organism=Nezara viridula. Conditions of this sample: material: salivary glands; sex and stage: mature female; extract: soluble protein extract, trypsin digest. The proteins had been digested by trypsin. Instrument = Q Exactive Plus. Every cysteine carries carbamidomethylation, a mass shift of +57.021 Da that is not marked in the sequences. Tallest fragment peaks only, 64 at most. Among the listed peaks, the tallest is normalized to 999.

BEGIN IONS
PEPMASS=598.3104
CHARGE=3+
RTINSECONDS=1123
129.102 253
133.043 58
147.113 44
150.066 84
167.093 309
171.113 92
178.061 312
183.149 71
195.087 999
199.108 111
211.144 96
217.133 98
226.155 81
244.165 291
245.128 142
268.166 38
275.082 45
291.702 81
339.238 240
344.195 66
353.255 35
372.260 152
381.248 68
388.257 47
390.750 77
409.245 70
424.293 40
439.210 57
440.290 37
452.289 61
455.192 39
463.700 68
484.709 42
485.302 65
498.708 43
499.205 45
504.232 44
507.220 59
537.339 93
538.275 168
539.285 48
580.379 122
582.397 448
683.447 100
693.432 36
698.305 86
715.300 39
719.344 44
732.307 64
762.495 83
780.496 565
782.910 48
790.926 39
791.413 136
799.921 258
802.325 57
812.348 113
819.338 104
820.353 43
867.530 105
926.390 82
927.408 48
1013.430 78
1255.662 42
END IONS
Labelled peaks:
195.087  b2
780.496  y7
582.397  y5
167.093  a2
244.165  y2
799.921  y14++
129.102  y1-H2O
339.238  internal PIK
538.275  b5
372.260  y3
245.128  internal PF
791.413  y14-NH3++
812.348  b7
199.108  internal PT
867.530  y8
683.447  y6
217.133  internal PF-CO
211.144  internal PI
537.339  internal PTPIK
171.113  internal PT-CO
698.305  b6
762.495  y7-H2O
926.390  b8
291.702  y5++
226.155  y2-H2O
1013.430  b9
390.750  y7++
183.149  internal PI-CO
409.245  internal PTPI
463.700  b8++
344.195  internal PFV
507.220  b9++
133.043  imm C(cam)
439.210  b4
499.205  b9-NH3++ isotope
275.082  internal CN
147.113  y1
498.708  b9-NH3++
1255.662  y11
790.926  y14-H2O++
455.192  b8-NH3++
Top candidate: GHPFVCNNSPTPIKPK
Certainty: near certain, 99%
PTMs: only the fixed ones | Formula: C80H125N23O22S | Mass error: +0.2 ppm | Matched intensity: 80% | Cleavages seen: 12 of 15 | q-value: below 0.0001 | Source protein: SUEL-type lectin domain-containing protein (NEZAVI_LOCUS10543, A0A9P0HGU7) | Measured neutral mass: 1791.909 Da